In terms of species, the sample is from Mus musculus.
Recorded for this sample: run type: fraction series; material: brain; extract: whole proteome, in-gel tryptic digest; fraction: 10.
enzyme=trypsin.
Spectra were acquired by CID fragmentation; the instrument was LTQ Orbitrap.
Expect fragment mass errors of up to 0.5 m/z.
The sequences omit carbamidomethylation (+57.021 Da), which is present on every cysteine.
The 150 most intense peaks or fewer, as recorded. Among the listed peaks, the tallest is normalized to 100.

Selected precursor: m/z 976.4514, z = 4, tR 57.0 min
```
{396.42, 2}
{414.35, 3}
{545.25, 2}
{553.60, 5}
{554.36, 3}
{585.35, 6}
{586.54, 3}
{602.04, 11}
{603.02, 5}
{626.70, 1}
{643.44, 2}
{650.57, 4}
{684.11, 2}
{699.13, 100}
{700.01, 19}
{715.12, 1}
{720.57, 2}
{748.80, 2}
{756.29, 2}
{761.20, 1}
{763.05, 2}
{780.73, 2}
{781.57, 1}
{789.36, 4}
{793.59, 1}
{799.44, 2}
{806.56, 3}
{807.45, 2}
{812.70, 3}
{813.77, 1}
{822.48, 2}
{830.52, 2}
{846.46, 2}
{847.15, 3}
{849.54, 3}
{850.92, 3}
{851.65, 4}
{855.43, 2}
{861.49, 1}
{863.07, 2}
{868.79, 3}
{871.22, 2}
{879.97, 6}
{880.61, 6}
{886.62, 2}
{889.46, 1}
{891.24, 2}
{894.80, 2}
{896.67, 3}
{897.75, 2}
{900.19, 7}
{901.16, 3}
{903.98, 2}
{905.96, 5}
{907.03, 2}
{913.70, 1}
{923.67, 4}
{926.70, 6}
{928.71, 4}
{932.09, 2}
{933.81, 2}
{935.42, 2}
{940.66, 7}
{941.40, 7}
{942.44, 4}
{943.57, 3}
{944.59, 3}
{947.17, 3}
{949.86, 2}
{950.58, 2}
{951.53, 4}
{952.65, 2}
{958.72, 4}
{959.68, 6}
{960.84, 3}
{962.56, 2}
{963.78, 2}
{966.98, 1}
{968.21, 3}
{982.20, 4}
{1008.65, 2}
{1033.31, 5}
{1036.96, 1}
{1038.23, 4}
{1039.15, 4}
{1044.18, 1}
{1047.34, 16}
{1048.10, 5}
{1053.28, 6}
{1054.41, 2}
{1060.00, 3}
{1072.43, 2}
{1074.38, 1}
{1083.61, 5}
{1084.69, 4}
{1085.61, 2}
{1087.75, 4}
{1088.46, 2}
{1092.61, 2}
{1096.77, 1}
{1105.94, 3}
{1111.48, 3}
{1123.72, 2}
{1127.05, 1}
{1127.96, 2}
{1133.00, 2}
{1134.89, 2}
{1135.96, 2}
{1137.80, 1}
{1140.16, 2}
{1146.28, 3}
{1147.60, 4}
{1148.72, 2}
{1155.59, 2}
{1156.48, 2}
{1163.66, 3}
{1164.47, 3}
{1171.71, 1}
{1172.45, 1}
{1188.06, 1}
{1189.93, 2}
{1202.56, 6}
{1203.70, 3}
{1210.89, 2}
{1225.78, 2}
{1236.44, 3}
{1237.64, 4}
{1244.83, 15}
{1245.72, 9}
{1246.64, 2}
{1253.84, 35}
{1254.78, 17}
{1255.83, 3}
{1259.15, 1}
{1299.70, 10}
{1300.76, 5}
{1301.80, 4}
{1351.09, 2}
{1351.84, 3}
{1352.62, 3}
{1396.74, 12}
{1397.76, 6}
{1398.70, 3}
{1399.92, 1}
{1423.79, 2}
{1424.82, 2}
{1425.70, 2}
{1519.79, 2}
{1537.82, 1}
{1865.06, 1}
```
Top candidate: AAEAAASAYYNPGN[+0.9840]PHNVYMPTSQPPPPPYYPPEDK
Estimated confidence: 0.45
Close rivals: AAEAAASAYYNPGNPHN[+0.9840]VYMPTSQPPPPPYYPPEDK (0.20); AAEAAASAYYN[+0.9840]PGNPHNVYMPTSQPPPPPYYPPEDK (0.15)
Protein match: WW domain-binding protein 2 (Wbp2, P97765)
Protein's organism: Mus musculus
Fragment annotation for the first candidate:
- 699.13: y12(2+)
- 1253.84: b24(2+)
- 1047.34: b20(2+)
- 1396.74: y12
- 602.04: y10(2+)
- 1299.70: y11
- 1202.56: y10
- 585.35: y5
- 1397.76: y12 13C
- 1300.76: y11 13C
- 1083.61: b11
- 951.53: b10-H2O
- 1084.69: b11 13C
- 1237.64: b13
- 1352.62: b14
- 414.35: b5
- 1203.70: y10 13C
- 586.54: y5 13C
- 1008.65: y8
- 643.44: b8
- 952.65: b10-H2O 13C